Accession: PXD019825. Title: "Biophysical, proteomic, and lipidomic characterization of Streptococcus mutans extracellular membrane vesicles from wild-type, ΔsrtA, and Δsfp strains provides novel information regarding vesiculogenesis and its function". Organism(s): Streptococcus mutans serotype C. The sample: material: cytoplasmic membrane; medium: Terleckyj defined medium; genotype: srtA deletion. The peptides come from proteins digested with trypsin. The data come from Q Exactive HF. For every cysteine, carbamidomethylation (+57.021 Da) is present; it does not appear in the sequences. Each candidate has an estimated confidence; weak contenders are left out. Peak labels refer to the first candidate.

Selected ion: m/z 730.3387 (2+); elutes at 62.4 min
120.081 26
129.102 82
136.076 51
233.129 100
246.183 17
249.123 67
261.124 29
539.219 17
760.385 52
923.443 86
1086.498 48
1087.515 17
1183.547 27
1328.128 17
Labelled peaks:
immonium F 120.081
y1-H2O+ 129.102
immonium Y 136.076
int(PY-CO) 233.129
y2+ 246.183
a2+ 249.123
int(PY) 261.124
y7+ 760.385
y8+ 923.443
y9+ 1086.498
y10+ 1183.547
Best match: EFPYYDAQAEVK
Match probability: 0.90
Modified residues: none | Theoretical neutral mass: 1458.6667 Da | Intensity explained: 92% | Protein: GMP synthase (IGS65_002180, A0AAX1K3E3) | Position in protein: 64-75 | Species: Streptococcus mutans | Residues whose order the peaks leave open: E1-F2, D6-E10, V11-K12